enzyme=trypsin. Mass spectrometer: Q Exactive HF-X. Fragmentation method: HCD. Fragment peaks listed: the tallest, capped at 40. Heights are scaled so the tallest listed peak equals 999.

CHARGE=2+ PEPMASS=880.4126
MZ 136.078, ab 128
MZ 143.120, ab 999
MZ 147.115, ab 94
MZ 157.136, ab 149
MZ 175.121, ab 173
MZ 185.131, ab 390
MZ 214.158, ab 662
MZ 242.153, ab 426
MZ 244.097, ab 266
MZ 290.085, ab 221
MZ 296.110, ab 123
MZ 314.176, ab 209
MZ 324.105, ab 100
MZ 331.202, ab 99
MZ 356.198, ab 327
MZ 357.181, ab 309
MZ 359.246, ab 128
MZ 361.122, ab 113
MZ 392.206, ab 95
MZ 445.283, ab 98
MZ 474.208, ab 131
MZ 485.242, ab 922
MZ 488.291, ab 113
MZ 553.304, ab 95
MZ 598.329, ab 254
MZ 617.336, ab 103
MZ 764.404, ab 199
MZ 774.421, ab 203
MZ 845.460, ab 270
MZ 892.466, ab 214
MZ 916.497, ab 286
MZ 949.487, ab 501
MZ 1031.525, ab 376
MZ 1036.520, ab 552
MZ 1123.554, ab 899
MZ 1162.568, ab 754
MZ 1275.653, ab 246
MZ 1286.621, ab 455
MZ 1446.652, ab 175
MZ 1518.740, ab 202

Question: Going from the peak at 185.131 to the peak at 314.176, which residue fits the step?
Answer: For a gap of 129.045, the match is glutamate (E), with residue mass 129.043.

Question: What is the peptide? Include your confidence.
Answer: LAEC(cam)YSSGGAFEEAIR
Posterior probability: 99%
Lower-ranked matches: none found

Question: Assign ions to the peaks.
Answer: Y immonium 136.078, a2 157.136, y1 175.121, b2 185.131, b3 314.176, y3 359.246, AEC(cam) internal 361.122, b4 474.208, y4 488.291, y5 617.336, y6 764.404, y8 892.466, y9 949.487, y10 1036.520, y11 1123.554, y12 1286.621, y13 1446.652

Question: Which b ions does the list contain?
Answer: b2, b3 and b4.